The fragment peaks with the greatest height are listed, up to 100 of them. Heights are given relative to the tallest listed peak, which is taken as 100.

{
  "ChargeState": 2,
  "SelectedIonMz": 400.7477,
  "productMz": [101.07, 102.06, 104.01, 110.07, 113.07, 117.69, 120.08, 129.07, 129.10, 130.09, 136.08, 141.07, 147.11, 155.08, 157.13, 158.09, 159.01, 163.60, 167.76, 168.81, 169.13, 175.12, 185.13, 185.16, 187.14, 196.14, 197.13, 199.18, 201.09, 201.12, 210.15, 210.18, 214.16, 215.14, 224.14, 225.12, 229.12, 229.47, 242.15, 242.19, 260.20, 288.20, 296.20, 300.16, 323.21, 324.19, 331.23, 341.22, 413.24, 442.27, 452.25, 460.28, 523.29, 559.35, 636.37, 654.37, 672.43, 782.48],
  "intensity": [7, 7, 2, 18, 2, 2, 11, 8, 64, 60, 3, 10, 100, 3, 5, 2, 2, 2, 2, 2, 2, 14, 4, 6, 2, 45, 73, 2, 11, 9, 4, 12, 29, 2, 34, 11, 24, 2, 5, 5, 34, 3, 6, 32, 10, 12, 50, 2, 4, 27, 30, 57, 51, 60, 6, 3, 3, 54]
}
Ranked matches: {"QLVEALK": "99%"}
Modifications: none; Calculated mass: 799.4804 Da; Error: +0.6 ppm; Intensity explained: 72%; Cleavages seen: 6 of 6; Measured neutral mass: 799.481 Da
Identified fragments: 147.11 -> y(1)+ +K, 260.20 -> y(2)+ +L, 331.23 -> y(3)+ +A, 460.28 -> y(4)+ +E, 559.35 -> y(5)+ +V, 672.43 -> y(6)+ +L, 242.15 -> b(2)+ +QL, 341.22 -> b(3)+ +V, 129.10 -> y(1)-H2O+, 130.09 -> y(1)-NH3+, 242.19 -> y(2)-H2O+, 442.27 -> y(4)-H2O+, 224.14 -> b(2)-H2O+, 225.12 -> b(2)-NH3+, 323.21 -> b(3)-H2O+, 324.19 -> b(3)-NH3+, 452.25 -> b(4)-H2O+, 523.29 -> b(5)-H2O+, 636.37 -> b(6)-H2O+, 101.07 -> a(1)+, 214.16 -> a(2)+, 157.13 -> AL-CO internal, 185.13 -> AL internal, 201.09 -> EA internal, 201.12 -> VE-CO internal, 229.12 -> VE internal, 300.16 -> VEA internal, 413.24 -> LVEA internal, 102.06 -> imm(E)

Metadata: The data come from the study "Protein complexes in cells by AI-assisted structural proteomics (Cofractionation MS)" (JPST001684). Taxonomy: Bacillus subtilis subsp. subtilis str. 168. Conditions of this sample: strain: 168. Digestion of the proteins employed trypsin. Data were collected on Q Exactive.